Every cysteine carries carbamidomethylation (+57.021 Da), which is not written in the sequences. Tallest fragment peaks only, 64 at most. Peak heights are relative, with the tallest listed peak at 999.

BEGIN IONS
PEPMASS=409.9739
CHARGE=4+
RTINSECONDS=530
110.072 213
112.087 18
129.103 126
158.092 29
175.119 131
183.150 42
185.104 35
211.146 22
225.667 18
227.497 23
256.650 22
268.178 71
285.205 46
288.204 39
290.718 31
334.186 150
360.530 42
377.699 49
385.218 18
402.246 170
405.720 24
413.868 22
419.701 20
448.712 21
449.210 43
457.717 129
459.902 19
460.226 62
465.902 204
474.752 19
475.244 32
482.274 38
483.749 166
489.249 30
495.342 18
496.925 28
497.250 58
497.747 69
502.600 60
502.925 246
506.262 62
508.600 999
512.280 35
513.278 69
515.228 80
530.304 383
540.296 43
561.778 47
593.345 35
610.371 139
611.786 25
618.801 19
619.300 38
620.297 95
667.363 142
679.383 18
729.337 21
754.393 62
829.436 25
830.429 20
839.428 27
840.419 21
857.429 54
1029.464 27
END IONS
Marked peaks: 175.119 is y(1); 288.204 is y(2); 402.246 is y(3); 530.304 is y(4); 667.363 is y(5); 334.186 is y(5)(2+); 754.393 is y(6); 377.699 is y(6)(2+); 457.717 is y(7)(2+); 515.228 is y(8)(2+); 620.297 is y(10)(2+); 413.868 is y(10)(3+); 465.902 is y(11)(3+); 508.600 is y(12)(3+); 495.342 is b(4); 158.092 is y(1)-17; 385.218 is y(3)-17; 513.278 is y(4)-17; 448.712 is y(7)-18(2+); 611.786 is y(10)-17(2+); 405.720 is prec-17(4+); 285.205 is internal-KR; 482.274 is internal-RPID; 110.072 is immonium H; 112.087 is immonium R-17
Candidate sequences:
  IKRPIDCSHQNLR 99%
Mods: only the fixed ones
Theoretical neutral mass: 1635.8627 Da
Error: +2.3 ppm
Residues the ladder does not order: none

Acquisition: Taxonomy: Bos taurus. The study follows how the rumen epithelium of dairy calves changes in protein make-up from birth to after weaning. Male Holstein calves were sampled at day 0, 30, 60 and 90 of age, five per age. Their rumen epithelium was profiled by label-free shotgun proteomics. The sample: strain: Holstein; material: rumen epithelium. The peptides come from proteins digested with trypsin. Instrument: Q Exactive HF (fragmentation by HCD).